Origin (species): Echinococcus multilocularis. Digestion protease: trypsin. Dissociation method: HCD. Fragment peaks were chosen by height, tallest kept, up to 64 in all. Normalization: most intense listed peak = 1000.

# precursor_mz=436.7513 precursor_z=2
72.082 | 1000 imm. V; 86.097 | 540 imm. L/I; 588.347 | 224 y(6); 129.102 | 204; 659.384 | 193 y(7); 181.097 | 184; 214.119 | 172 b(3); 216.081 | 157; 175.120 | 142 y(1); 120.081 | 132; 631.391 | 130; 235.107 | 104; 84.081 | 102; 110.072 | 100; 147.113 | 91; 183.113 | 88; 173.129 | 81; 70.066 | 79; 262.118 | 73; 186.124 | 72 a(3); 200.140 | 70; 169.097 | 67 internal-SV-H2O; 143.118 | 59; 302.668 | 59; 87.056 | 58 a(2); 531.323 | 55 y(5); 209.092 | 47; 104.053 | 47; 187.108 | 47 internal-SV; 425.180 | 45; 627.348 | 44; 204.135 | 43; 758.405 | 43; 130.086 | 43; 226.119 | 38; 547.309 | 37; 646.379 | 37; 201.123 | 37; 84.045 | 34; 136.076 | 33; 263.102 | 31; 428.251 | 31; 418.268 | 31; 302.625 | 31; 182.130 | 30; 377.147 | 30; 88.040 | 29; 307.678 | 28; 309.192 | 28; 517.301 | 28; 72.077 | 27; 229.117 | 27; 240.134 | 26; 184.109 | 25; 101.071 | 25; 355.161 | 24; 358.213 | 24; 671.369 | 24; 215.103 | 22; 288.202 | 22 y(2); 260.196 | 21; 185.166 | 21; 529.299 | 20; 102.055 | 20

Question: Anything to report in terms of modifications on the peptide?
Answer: No, none to report.

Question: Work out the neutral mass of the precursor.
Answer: Evaluating 2 × (m/z − 1.00728) gives 871.488 Da.

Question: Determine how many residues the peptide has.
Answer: It contains 10 residues.

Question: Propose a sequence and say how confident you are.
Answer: GGVAGGSVLR
Estimated confidence: 99%

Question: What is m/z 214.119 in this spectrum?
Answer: The ion b(3) gives the peak at m/z 214.119; it corresponds to the first 3 residues (GGV), charge 1+.

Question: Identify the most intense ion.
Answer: Assignment for m/z 72.082: imm. V, i.e. the immonium ion of valine.